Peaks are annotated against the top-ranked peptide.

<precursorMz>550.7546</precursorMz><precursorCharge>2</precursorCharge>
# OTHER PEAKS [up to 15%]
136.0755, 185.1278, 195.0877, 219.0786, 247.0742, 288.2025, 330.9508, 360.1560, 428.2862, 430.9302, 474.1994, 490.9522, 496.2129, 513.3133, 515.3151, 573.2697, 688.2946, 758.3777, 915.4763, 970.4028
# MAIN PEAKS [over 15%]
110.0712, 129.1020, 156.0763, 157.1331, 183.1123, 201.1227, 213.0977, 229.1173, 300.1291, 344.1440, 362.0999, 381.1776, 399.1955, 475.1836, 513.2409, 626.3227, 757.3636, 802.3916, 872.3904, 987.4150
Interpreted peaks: 156.0763 (y1 +H), 213.0977 (y2 +G), 300.1291 (y3 +S), 399.1955 (y4 +V), 513.2409 (y5 +N), 626.3227 (y6 +L), 757.3636 (y7 +M), 872.3904 (y8 +D), 987.4150 (y9 +D), 229.1173 (b2 +ID), 344.1440 (b3 +D), 475.1836 (b4 +M), 195.0877 (y2-H2O), 496.2129 (y5-NH3), 201.1227 (a2), 219.0786 (DM-CO internal), 247.0742 (DM internal), 360.1560 (DML internal), 362.0999 (DDM internal), 474.1994 (DMLN internal), 110.0712 (imm H)
Best hit: IDDMLNVSGH
Chance of being right: 99%
Lower-ranked matches: none in contention
Modifications: none
Precursor mass error: -2.0 ppm
Bonds covered: 9 of 9
Observed mass: 1099.495 Da
Stretches of unproven order: none

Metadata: The material is from Homo sapiens. Fragmented by HCD.